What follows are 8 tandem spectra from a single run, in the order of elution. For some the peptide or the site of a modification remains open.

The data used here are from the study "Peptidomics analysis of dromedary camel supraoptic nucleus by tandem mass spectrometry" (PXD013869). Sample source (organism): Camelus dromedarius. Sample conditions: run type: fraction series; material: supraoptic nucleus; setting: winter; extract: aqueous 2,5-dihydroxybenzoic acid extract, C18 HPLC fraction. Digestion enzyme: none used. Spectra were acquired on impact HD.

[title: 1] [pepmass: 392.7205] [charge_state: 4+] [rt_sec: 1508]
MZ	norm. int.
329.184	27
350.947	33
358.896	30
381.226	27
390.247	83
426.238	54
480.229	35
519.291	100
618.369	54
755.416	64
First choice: PSLQSTAKHVESRK (prob. 90%)
Calculated mass: 1566.8478 Da
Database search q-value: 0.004
From protein: Protein CDV3-like protein (Cadr_000000124, A0A5N4EJE5)
Taxon: Camelus dromedarius
Precursor neutral mass: 1566.853 Da
Peak assignments: int SLQ 329.184, y3 390.247, b4 426.238, y4 519.291, y5 618.369, y6 755.416

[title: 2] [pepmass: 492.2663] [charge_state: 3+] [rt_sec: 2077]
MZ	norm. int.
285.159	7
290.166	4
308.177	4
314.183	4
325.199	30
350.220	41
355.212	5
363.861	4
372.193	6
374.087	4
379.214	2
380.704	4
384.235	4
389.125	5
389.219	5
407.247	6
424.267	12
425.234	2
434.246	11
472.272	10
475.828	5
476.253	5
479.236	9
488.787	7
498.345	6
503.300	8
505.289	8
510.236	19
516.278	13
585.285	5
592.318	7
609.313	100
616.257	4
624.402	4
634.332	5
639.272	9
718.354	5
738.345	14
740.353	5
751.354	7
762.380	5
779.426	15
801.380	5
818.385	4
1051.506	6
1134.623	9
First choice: unassigned
Precursor neutral mass: 1473.777 Da

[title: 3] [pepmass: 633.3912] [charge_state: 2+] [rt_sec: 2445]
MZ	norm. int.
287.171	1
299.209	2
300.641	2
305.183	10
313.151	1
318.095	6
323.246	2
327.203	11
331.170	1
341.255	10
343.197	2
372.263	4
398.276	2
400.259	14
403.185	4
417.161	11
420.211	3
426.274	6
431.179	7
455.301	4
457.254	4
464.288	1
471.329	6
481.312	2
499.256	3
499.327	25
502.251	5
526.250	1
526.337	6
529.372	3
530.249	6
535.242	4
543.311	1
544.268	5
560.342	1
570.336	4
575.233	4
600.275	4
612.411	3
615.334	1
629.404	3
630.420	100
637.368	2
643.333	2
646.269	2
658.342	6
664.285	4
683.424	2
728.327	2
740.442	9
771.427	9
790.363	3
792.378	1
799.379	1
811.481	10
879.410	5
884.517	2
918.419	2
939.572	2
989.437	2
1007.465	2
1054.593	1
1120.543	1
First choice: ALAAKAGLLGQPR (prob. 90%)
Calculated mass: 1264.7616 Da
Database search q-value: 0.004
From protein: Mitochondrial import inner membrane translocase subunit (Cadr_000006031, A0A5N4E156)
Taxon: Camelus dromedarius
Precursor neutral mass: 1264.768 Da
Peak assignments: a4 299.209, b4 327.203, b5 455.301, y4 457.254, b6 526.337, y5 570.336, y6 683.424, y7 740.442, y8 811.481, y9 939.572

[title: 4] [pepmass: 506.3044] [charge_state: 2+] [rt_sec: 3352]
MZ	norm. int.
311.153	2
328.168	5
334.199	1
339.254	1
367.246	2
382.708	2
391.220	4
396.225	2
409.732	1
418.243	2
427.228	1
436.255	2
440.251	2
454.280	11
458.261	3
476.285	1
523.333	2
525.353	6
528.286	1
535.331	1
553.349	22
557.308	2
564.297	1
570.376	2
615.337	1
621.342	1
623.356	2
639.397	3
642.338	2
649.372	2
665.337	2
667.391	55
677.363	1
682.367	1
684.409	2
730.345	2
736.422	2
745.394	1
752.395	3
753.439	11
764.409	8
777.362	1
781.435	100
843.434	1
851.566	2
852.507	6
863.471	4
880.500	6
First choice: PRISVNNVL (prob. 90%)
Calculated mass: 1010.5873 Da
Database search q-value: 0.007
From protein: Cathepsin D (Cadr_000030493, A0A5N4BY99)
Taxon: Camelus dromedarius
Precursor neutral mass: 1010.594 Da
Peak assignments: b6(2+) 334.199, a3 339.254, b3 367.246, b7-17(2+) 382.708, b7(2+) 391.220, int VNNV 427.228, b4 454.280, a5 525.353, b5-18 535.331, b5 553.349, a6 639.397, b6 667.391, a7 753.439, b7-17 764.409, b7 781.435, a8 852.507, b8-17 863.471, b8 880.500

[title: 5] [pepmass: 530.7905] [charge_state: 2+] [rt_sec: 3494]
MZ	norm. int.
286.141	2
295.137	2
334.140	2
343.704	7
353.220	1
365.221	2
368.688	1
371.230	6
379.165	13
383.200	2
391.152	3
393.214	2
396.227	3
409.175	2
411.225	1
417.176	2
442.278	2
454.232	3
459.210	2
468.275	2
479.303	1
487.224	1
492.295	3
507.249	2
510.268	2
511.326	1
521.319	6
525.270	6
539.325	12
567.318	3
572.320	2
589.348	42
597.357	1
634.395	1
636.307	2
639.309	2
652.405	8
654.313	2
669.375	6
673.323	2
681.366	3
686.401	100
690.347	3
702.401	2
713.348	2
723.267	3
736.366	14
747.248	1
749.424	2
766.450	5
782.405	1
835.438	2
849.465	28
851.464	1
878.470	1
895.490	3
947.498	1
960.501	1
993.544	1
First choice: LKEPALNEF (prob. 90%)
Calculated mass: 1059.5601 Da
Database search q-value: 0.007
From protein: Proteasome activator complex subunit 1 (Cadr_000005794, A0A5N4E175)
Taxon: Camelus dromedarius
Precursor neutral mass: 1059.566 Da
Peak assignments: b3-18 353.220, b3 371.230, y3 409.175, a5 511.326, b5 539.325, b6-18 634.395, b6 652.405, y6-17 673.323, y6 690.347, b7-17 749.424, b7 766.450, b8-17 878.470, b8 895.490, y8 947.498

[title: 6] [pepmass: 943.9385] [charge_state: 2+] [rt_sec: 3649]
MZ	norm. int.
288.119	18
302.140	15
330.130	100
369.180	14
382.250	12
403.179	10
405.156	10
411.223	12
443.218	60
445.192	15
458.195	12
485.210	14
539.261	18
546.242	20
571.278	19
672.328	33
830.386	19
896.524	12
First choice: DDVIQTGVDNPGHPYIM(+15.99) (prob. 80%) or DDVIQTGVDNP(+15.99)GHPYIM (prob. 5%)
Precursor neutral mass: 1885.862 Da
Peak assignments (top candidate): a3 302.140, b3 330.130, b4 443.218, y4 539.261, b5 571.278, b6 672.328, y7 830.386

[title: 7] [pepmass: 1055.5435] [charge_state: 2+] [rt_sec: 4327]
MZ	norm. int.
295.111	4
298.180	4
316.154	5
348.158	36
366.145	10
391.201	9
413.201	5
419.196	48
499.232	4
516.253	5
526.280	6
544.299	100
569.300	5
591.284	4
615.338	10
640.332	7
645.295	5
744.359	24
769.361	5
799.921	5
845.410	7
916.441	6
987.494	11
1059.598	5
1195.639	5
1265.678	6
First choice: FEAAPEVTAAPKPDAAPSIDL (prob. 99%)
Calculated mass: 2109.0630 Da
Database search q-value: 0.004
From protein: Clathrin coat assembly protein AP180 (Cadr_000009975, A0A5N4DX53)
Taxon: Camelus dromedarius
Precursor neutral mass: 2109.072 Da
Peak assignments: int PSI 298.180, int SID 316.154, b3 348.158, a4 391.201, b4 419.196, b5 516.253, y5-18 526.280, y5 544.299, int PEVTAA 569.300, y6 615.338, b6 645.295, b7 744.359, b8 845.410, b9 916.441, b10 987.494, y13 1265.678

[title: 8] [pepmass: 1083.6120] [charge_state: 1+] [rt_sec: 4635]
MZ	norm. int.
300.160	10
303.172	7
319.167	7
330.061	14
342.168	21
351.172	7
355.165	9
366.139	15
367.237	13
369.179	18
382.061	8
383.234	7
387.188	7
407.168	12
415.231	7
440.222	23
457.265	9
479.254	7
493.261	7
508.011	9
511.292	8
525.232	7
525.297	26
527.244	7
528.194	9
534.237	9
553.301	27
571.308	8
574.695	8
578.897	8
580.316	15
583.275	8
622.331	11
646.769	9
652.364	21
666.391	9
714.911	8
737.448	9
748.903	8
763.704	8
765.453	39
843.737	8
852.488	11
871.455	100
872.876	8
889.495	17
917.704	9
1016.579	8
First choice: VLPGVDALSNV (prob. 90%)
Calculated mass: 1082.5972 Da
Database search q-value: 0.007
From protein: Phosphoglycerate kinase (Cadr_000003108, A0A5N4C286)
Taxon: Camelus dromedarius
Precursor neutral mass: 1082.605 Da
Peak assignments: y3 319.167, b4 367.237, int PGVD 369.179, int DALS 387.188, int PGVDAL 553.301, b7 652.364, b8 765.453, b9 852.488, y9 871.455